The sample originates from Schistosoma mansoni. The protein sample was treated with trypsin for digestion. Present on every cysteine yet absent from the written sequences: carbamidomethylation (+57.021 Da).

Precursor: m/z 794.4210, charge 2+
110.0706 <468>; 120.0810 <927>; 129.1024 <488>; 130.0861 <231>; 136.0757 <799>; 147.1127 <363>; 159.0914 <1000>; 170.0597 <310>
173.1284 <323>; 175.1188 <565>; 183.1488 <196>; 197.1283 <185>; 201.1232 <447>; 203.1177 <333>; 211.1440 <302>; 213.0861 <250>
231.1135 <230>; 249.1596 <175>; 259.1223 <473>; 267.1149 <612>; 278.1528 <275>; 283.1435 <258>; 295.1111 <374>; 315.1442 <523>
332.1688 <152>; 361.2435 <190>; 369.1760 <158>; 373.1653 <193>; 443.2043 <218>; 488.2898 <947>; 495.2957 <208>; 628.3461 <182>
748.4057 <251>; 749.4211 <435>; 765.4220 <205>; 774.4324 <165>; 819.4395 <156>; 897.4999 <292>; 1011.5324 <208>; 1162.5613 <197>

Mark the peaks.
147.1127 y1, 278.1528 y2, 488.2898 y4, 748.4057 y6, 819.4395 y7, 315.1442 b3, 443.2043 b4, 129.1024 y1-H2O, 130.0861 y1-NH3, 136.0757 imm. Y, 159.0914 imm. W

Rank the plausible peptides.
AGWQIVNAPYPLMK, 99%